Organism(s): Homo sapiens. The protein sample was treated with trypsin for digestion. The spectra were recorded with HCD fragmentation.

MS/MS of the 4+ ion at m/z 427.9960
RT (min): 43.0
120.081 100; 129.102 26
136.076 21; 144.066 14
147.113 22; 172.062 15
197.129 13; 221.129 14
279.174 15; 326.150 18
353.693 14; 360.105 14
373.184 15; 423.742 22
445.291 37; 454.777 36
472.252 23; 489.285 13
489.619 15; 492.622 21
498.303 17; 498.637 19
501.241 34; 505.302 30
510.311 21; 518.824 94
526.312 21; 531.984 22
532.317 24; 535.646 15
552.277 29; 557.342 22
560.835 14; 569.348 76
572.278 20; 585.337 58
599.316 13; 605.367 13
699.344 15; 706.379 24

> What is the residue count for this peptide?
The peptide has 14 residues.

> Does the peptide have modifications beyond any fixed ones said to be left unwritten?
None to report.

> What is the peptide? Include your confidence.
DTRQATFLFRRGLK - high

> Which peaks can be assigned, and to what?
{"Imm-F": 120.081, "y1-H2O": 129.102, "y1": 147.113, "b3": 373.184, "precursor-NH3++++": 423.742, "y7++": 445.291, "y12+++": 498.303, "y12+++ M+1": 498.637, "b4": 501.241, "y8-NH3++": 510.311, "y8++": 518.824, "y13+++": 531.984, "y13+++ M+1": 532.317, "y9-NH3++": 560.835, "y9++": 569.348, "b5": 572.278}

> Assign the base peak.
At m/z 120.081: Imm-F, corresponding to the immonium ion of phenylalanine.

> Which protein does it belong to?
UAP56-interacting factor (FYTTD1, Q96QD9), residues 185 to 198.